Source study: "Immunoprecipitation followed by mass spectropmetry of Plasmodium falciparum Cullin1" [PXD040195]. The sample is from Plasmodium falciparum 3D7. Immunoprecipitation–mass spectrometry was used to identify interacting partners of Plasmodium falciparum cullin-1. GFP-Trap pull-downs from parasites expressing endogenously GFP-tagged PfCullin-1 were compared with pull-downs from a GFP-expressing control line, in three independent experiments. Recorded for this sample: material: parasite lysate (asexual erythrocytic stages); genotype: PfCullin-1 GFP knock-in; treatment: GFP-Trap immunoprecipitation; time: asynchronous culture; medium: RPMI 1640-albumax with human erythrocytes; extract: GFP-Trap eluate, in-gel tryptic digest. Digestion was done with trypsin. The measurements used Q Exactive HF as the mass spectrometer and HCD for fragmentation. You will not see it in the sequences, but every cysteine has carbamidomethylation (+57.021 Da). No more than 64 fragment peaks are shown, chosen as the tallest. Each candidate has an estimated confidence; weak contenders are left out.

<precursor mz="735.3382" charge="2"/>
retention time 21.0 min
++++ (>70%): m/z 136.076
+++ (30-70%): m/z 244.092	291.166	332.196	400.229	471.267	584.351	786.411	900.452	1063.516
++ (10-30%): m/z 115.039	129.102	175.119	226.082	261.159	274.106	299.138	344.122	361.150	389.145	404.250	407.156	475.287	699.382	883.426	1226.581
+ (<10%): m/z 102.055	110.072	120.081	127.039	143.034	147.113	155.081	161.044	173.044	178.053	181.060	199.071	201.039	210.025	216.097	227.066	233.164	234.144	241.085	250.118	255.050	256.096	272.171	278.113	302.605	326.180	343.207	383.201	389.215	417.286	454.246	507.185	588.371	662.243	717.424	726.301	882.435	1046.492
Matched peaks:
| m/z | ion |
|---|---|
| 175.119 | y1 +R |
| 343.207 | y3 +PA |
| 400.229 | y4 +G |
| 471.267 | y5 +A |
| 584.351 | y6 +I |
| 699.382 | y7 +D |
| 786.411 | y8 +S |
| 900.452 | y9 +N |
| 1063.516 | y10 +Y |
| 1226.581 | y11 +Y |
| 244.092 | b2 +EN |
| 407.156 | b3 +Y |
| 326.180 | y3-NH3 |
| 383.201 | y4-NH3 |
| 882.435 | y9-H2O |
| 883.426 | y9-NH3 |
| 1046.492 | y10-NH3 |
| 226.082 | b2-H2O |
| 227.066 | b2-NH3 |
| 389.145 | b3-H2O |
| 102.055 | a1 |
| 216.097 | a2 |
| 155.081 | internal-GP |
| 250.118 | internal-NY-CO |
| 278.113 | internal-NY |
| 136.076 | Y immonium |
Leading candidate: ENYYNSDIAGPAR (99%)
Formula: C63H92N18O23
Calculated monoisotopic mass: 1468.6583 Da
Cleavages seen: 10 of 12
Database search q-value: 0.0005
Protein: Rhoptry-associated protein 2 (PF3D7_0501600, Q8I484)
Neutral mass: 1468.662 Da
Stretches of unproven order: E1-N2, P11-A12